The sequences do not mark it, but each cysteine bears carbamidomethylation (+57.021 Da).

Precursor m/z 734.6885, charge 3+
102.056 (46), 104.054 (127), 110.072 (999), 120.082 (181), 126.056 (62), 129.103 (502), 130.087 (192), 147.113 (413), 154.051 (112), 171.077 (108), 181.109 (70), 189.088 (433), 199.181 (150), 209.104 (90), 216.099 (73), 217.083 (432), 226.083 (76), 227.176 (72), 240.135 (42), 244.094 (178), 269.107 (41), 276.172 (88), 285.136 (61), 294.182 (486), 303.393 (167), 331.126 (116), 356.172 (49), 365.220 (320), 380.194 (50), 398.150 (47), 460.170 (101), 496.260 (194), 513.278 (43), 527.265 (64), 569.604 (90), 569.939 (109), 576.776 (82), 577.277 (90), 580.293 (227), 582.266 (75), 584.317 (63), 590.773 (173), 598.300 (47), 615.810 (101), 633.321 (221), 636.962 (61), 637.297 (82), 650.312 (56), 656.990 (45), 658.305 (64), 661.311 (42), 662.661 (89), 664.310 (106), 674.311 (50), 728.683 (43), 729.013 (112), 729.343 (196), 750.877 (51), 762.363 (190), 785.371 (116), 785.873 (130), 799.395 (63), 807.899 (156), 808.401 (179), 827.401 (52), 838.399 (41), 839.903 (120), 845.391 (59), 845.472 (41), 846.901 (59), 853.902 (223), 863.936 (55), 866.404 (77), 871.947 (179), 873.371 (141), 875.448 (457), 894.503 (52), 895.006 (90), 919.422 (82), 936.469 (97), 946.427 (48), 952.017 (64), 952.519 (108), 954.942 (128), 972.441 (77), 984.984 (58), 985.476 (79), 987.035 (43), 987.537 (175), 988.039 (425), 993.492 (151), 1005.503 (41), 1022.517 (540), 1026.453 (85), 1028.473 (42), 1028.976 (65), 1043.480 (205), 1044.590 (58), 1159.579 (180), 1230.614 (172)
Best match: SENEKNNGVAHFLEHMAFK (near certain)
Modifications: none; Backbone bonds with an ion: 16 of 18; From protein: Mitochondrial-processing peptidase subunit beta (UQCR-C1, Q9VFF0); Position in protein: 74-92
Annotated peaks:
102.056 immonium E
104.054 immonium M
110.072 immonium H
120.082 immonium F
129.103 y1-H2O
130.087 y1-NH3
147.113 y1
181.109 int. AH-CO
189.088 a2
209.104 int. AH
216.099 int. EN-CO
217.083 b2
226.083 int. EN-H2O
244.094 int. EN
269.107 int. HM
276.172 y2-H2O
285.136 int. HF
294.182 y2
331.126 b3
356.172 int. AHF
365.220 y3
380.194 int. LEH
398.150 int. EHM
460.170 b4
496.260 y4
527.265 int. HFLE
580.293 y9^2+
590.773 b11^2+
615.810 y10^2+
633.321 y5
662.661 y17^3+
664.310 b12^2+
728.683 precursor-H2O^3+
729.013 precursor-NH3^3+
729.343 precursor-NH3^3+ 13C
750.877 y13^2+
762.363 y6
785.371 b14^2+
785.873 b14^2+ 13C
807.899 y14^2+
808.401 y14^2+ 13C
845.391 b15-NH3^2+
853.902 b15^2+
871.947 y15^2+
873.371 b8
875.448 y7
919.422 b16^2+
936.469 y16^2+
946.427 b17-NH3^2+
954.942 b17^2+
972.441 b9
984.984 y17-NH3^2+
993.492 y17^2+
1022.517 y8
1026.453 b10-NH3
1028.473 b18^2+
1028.976 b18^2+ 13C
1043.480 b10
1159.579 y9
1230.614 y10

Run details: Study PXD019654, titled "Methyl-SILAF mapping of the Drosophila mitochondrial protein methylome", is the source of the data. Source organism: Drosophila melanogaster. Proteins were proteolysed with trypsin. Fragmentation: HCD.